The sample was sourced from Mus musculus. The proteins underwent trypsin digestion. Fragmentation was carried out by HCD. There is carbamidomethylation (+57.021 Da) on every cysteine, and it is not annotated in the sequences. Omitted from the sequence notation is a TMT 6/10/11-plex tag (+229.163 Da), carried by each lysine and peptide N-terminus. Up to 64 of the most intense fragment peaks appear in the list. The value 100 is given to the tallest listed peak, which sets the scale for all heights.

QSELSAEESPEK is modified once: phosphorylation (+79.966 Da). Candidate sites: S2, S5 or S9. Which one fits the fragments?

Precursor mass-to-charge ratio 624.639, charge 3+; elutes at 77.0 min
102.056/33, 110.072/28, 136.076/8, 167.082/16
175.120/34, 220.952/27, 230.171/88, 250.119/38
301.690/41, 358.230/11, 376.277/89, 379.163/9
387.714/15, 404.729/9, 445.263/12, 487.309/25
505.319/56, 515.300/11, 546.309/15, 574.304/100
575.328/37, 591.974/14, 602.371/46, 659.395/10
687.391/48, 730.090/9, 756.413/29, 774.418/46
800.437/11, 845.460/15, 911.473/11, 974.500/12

Putting the modification on S9 matches b5 at 774.418, b6 at 845.460 and b7 at 974.500; putting it on S5 does not. Looking at b3 at 574.304, b4 at 687.391 and b5 at 774.418, the match is with S9, not with S2. site: S9 | peptide: QSELSAEES[+79.9663]PEK.

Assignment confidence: high
Assignments: 376.277 -> y1; 505.319 -> y2; 602.371 -> y3; 301.690 -> y3(2+); 358.230 -> b1; 445.263 -> b2; 574.304 -> b3; 687.391 -> b4; 774.418 -> b5; 845.460 -> b6; 974.500 -> b7; 487.309 -> y2-H2O; 800.437 -> y5-H3PO4; 756.413 -> b5-H2O; 546.309 -> a3; 659.395 -> a4; 102.056 -> immonium E; 230.171 -> tag ion